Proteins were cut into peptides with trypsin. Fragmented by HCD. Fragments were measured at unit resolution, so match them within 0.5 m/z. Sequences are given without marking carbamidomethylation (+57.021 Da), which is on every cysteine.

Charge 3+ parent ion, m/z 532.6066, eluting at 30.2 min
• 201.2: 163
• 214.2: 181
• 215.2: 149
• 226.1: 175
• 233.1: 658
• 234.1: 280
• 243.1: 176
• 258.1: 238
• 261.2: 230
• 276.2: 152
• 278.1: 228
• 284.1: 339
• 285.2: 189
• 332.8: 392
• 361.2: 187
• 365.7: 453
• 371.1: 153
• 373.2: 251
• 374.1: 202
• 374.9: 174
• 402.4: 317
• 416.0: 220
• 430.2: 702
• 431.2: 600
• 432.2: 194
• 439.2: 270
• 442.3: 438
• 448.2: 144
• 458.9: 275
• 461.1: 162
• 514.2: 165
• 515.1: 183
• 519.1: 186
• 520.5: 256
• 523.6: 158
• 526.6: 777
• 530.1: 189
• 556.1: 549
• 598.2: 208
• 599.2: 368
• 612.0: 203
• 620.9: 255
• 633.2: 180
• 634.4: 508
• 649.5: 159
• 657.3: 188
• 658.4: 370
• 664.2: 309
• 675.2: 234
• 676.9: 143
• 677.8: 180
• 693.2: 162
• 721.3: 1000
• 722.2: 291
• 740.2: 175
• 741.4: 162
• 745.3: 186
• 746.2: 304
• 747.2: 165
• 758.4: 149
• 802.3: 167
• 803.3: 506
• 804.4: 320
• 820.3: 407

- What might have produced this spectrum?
  1. LGVTGNSFVGPQYEK | 0.99

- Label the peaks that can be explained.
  {"y(2)-H2O": 258.1, "y(2)": 276.2, "y(5)^2": 332.8, "b(4)": 371.1, "y(3)": 439.2, "precursor-H2O^3": 526.6, "y(5)": 664.2, "y(6)": 721.3, "y(6) iso1": 722.2, "y(7)": 820.3}

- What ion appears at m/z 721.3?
  The identity of the m/z 721.3 peak is y(6): the last 6 residues (GPQYEK), charge 1+.